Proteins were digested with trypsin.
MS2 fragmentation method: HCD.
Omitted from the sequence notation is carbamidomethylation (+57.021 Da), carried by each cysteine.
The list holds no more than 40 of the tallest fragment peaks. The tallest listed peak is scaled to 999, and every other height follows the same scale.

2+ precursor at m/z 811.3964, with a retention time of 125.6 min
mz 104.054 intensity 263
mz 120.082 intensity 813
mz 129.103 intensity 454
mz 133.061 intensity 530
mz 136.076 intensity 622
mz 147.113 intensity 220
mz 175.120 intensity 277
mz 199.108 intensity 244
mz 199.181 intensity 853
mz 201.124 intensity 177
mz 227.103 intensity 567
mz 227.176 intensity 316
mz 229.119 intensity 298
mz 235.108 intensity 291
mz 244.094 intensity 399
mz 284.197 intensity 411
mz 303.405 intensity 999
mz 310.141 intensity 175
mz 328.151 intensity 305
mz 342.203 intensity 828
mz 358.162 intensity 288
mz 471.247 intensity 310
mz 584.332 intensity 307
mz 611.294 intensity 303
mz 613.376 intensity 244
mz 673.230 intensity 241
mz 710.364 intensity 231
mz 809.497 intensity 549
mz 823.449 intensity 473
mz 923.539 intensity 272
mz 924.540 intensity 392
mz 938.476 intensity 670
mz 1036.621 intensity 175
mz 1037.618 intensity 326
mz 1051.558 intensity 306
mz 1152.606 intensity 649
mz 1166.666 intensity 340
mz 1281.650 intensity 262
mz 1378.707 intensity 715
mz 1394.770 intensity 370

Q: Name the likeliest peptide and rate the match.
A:
#1 DQPETIDLVYSWR (prob. 0.99)

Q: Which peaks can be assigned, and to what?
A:
imm(Y) 136.08
y1+ 175.12
b2+ 244.09
internal-PET-H2O 310.14
internal-PET 328.15
internal-IDL 342.20
y4+ 611.29
y5+ 710.36
y6+ 823.45
y7+ 938.48
y8+ 1051.56
y9+ 1152.61
y10+ 1281.65
y11+ 1378.71

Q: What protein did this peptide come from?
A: alpha-glucosidase (Mal-A5, Q5U124), residues 282 to 294.

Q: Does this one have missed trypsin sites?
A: Zero missed sites.